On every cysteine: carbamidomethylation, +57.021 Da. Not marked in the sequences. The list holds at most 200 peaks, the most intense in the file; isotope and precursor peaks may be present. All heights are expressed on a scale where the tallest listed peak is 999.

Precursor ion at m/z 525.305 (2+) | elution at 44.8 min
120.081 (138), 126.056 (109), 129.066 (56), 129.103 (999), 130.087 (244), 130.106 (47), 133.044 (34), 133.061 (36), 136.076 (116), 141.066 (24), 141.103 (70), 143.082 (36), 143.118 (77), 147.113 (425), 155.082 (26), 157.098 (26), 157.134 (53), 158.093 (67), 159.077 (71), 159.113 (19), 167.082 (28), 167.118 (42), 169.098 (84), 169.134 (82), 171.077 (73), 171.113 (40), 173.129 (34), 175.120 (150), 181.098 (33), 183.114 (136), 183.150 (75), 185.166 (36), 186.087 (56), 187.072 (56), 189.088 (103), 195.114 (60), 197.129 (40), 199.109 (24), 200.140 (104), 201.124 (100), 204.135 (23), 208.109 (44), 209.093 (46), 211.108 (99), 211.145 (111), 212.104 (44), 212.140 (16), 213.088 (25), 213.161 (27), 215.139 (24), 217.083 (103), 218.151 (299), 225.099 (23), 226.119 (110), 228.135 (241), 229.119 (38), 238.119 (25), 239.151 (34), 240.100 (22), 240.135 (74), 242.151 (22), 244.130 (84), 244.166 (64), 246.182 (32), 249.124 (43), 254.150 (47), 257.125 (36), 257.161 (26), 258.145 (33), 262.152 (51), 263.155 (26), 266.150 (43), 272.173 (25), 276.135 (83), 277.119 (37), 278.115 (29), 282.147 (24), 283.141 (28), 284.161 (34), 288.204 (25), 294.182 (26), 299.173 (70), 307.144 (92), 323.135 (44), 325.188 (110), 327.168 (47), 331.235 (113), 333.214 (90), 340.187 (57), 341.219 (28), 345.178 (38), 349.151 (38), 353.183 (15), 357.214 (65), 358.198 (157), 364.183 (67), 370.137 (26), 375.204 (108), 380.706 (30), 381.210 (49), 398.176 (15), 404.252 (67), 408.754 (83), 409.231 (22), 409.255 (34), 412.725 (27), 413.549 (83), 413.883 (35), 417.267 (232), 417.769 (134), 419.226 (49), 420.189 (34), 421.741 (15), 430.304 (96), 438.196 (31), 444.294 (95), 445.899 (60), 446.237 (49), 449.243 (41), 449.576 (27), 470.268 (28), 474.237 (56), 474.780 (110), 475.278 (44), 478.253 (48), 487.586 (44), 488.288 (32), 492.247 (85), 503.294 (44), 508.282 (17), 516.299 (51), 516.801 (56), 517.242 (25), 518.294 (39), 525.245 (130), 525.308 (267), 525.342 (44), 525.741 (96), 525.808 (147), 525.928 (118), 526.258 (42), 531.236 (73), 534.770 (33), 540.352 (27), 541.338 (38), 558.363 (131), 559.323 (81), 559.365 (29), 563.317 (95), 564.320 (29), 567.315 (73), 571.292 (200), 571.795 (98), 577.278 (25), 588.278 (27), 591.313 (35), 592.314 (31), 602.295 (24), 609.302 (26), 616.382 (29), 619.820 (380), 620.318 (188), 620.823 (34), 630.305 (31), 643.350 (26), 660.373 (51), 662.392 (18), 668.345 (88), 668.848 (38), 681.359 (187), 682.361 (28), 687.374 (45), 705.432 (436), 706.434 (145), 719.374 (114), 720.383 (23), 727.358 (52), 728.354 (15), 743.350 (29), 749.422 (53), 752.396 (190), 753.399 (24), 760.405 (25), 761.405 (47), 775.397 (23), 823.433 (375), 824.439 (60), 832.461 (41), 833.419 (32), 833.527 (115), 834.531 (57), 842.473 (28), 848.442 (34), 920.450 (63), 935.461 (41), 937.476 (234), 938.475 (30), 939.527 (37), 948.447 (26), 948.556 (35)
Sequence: TDKFQVLAK (99%)
PTMs: none; Monoisotopic mass: 1048.5917 Da; Backbone bonds with an ion: 8 of 8; Species: Homo sapiens
Explained peaks: 120.081 = immonium F; 129.103 = y1-H2O; 130.087 = y1-NH3; 130.106 = y1-H2O isotope; 147.113 = y1; 189.088 = a2; 200.140 = y2-H2O; 201.124 = y2-NH3; 217.083 = b2; 218.151 = y2; 327.168 = b3-H2O; 331.235 = y3; 341.219 = int QVL; 345.178 = b3; 375.204 = int FQV; 408.754 = y7-NH3²⁺; 409.255 = y7-NH3²⁺ isotope; 417.267 = y7²⁺; 417.769 = y7²⁺ isotope; 430.304 = y4; 474.237 = b4-H2O; 474.780 = y8²⁺; 475.278 = y8²⁺ isotope; 488.288 = int FQVL; 492.247 = b4; 516.299 = precursor-H2O²⁺; 516.801 = precursor-H2O²⁺ isotope; 525.308 = precursor²⁺; 525.808 = precursor²⁺ isotope; 541.338 = y5-NH3; 558.363 = y5; 559.365 = y5 isotope; 602.295 = b5-H2O; 705.432 = y6; 706.434 = y6 isotope; 719.374 = b6; 720.383 = b6 isotope; 832.461 = b7; 833.527 = y7; 834.531 = y7 isotope; 948.556 = y8

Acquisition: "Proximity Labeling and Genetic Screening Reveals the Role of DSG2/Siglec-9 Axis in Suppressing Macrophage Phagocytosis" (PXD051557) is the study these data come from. Organism: Homo sapiens. Proteins were cut into peptides with trypsin. Acquisition details: instrument Q Exactive, fragmentation HCD.